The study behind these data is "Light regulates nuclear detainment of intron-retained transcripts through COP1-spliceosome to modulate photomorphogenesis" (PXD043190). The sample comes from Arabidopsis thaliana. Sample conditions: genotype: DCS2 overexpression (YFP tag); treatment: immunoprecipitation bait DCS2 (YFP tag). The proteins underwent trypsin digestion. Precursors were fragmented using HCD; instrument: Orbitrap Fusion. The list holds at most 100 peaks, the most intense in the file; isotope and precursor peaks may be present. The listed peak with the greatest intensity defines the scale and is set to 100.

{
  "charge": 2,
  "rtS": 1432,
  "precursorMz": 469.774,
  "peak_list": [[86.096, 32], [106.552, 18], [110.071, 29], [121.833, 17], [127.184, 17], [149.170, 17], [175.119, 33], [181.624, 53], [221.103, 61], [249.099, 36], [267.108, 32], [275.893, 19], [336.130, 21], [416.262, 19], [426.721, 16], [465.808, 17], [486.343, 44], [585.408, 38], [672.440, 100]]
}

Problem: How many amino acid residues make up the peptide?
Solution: Peptide length = 8 residues.

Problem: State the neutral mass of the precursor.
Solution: M = (m/z − 1.00728) × 2 = 937.533 Da.

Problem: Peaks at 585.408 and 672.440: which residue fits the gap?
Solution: Measured gap 87.032 versus residue mass 87.032: a match to serine (S).

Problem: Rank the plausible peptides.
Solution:
1. EHSVVLVR	0.99

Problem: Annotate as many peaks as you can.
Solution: 86.096 is immonium L/I; 110.071 is immonium H; 175.119 is y1; 249.099 is b2-H2O; 267.108 is b2; 336.130 is b3-H2O; 486.343 is y4; 585.408 is y5; 672.440 is y6

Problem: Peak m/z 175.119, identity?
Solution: That's y1 at m/z 175.119, in other words the last residue (R), charge 1+.

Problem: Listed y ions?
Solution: y1, y4, y5 and y6.